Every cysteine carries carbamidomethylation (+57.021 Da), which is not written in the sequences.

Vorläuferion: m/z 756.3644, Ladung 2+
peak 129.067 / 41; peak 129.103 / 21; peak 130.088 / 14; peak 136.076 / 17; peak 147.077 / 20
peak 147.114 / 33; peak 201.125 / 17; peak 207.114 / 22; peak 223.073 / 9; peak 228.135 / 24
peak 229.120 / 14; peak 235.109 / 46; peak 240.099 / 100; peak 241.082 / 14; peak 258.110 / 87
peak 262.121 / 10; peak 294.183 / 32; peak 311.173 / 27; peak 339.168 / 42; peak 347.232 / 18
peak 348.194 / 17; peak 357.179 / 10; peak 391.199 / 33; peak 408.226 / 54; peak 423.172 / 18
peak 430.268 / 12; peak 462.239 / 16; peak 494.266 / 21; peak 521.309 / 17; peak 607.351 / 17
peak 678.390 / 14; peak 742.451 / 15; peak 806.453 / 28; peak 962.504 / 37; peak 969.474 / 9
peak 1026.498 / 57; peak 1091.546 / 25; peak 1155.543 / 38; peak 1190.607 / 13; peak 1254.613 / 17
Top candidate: EQVEGM[Oxidation]GASLM[Oxidation]SIK (high, 98%)
Chemical formula: C61H106N16O24S2
Error: +8.9 ppm
Matched intensity: 63%
Bond coverage: 8 of 13
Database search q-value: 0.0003
Taxon: Influenza B
Residues whose order the peaks leave open: E1-Q2, M6-S9, S12-I13
Fragment assignments:
* 240.099 = b2-H2O
* 258.110 = b2
* 1026.498 = y10
* 339.168 = b3-H2O
* 129.067 = GA internal
* 1155.543 = y11
* 962.504 = y10-CH4SO
* 147.114 = y1
* 1091.546 = y11-CH4SO
* 228.135 = QV internal
* 129.103 = y1-H2O
* 494.266 = y4
* 347.232 = y3
* 1254.613 = y12
* 201.125 = SL internal
* 607.351 = y5
* 241.082 = b2-NH3
* 229.120 = VE internal
* 130.088 = y1-NH3
* 1190.607 = y12-CH4SO
* 430.268 = y4-CH4SO
* 357.179 = b3
* 969.474 = y9

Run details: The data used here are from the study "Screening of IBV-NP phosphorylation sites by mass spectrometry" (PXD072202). The study's record names Influenza B virus and Influenza B virus (B/Yamanashi/61/2008). Sample details: strain: B/Yamanashi/61/2008; extract: in-gel tryptic digest. Cleaved with trypsin. Spectrometer: Q Exactive.